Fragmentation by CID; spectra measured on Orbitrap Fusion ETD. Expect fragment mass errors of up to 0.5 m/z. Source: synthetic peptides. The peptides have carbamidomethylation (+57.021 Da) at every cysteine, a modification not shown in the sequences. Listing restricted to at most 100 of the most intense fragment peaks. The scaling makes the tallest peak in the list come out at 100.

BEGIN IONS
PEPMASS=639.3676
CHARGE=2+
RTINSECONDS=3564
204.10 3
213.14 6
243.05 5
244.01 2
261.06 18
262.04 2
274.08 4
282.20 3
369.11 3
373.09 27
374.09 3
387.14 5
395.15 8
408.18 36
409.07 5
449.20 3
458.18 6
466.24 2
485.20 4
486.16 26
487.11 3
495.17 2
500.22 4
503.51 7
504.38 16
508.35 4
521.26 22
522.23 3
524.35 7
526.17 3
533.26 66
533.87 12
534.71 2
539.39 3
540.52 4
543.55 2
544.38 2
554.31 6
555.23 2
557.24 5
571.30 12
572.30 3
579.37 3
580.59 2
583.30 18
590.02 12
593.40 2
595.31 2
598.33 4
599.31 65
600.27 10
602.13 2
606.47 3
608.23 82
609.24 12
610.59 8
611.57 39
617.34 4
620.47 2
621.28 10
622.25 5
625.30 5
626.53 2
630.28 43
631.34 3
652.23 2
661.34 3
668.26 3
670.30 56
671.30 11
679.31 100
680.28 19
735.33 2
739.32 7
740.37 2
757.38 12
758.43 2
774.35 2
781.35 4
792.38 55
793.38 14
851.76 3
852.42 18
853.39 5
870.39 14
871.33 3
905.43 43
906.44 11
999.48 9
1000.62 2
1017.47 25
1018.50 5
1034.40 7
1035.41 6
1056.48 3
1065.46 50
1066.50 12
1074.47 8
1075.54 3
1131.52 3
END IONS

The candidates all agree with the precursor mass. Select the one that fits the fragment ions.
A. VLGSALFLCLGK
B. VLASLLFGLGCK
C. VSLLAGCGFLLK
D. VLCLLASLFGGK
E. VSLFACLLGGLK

Answer: D

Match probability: 0.99
Fragment annotation:
y2	204.10
b2	213.14
y3-H2O	243.05
y3	261.06
b3	373.09
b3 isotope	374.09
y4	408.18
y4 isotope	409.07
a4	458.18
b4	486.16
b4 isotope	487.11
y5	521.26
y5 isotope	522.23
y10 2+	533.26
a5	571.30
y11 2+	590.02
b5	599.31
b5 isotope	600.27
y6	608.23
y6 isotope	609.24
parent-H2O 2+	630.28
b6-H2O	652.23
y7-H2O	661.34
b6	670.30
b6 isotope	671.30
y7	679.31
y7 isotope	680.28
b7-H2O	739.32
b7-H2O isotope	740.37
b7	757.38
b7 isotope	758.43
y8-H2O	774.35
y8	792.38
y8 isotope	793.38
b8-H2O	852.42
b8-H2O isotope	853.39
b8	870.39
b8 isotope	871.33
y9	905.43
y9 isotope	906.44
b9-H2O	999.48
b9-H2O isotope	1000.62
b9	1017.47
b9 isotope	1018.50
b10-H2O	1056.48
y10	1065.46
y10 isotope	1066.50
b10	1074.47
b10 isotope	1075.54
b11	1131.52